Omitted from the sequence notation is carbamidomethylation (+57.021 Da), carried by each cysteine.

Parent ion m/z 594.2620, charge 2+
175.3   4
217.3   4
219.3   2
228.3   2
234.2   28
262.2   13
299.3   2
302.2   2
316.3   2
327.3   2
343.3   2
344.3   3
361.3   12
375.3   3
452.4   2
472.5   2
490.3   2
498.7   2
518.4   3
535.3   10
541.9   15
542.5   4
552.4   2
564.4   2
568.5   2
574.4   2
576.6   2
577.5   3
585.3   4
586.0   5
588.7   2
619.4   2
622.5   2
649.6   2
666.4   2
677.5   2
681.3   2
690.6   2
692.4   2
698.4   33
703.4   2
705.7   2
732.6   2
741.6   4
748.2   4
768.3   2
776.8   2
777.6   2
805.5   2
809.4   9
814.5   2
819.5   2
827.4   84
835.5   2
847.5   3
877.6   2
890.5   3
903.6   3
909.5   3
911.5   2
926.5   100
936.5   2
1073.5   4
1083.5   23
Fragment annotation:
175.3	y1 +R
375.3	y3 +AE
535.3	y4 +C
698.4	y5 +Y
827.4	y6 +E
926.5	y7 +V
1073.5	y8 +F
262.2	b2 +NF
361.3	b3 +V
490.3	b4 +E
681.3	y5-NH3
809.4	y6-H2O
909.5	y7-NH3
343.3	b3-H2O
344.3	b3-NH3
234.2	a2
Peptide: NFVEYCAER, almost certain
PTMs: only the fixed ones
Chemical formula: C51H74N14O17S
Error: +1.5 ppm
Bond coverage: 7 of 8
Neutral mass: 1186.509 Da
Residues the ladder does not order: A7-E8

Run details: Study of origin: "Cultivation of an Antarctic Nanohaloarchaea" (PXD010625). Conditions of this sample: run type: fraction series; organism: Candidatus Nanohaloarchaeum antarcticus with Halorubrum lacusprofundi (enrichment co-culture); material: cells (whole cell protein extract); extract: SDS-PAGE gel slice, in-gel trypsin digest; fraction: gel slice below 52 kDa. Cleaved with trypsin. The instrument used was Orbitrap Fusion Lumos. Low-resolution MS/MS; allow 0.5 m/z on fragment masses.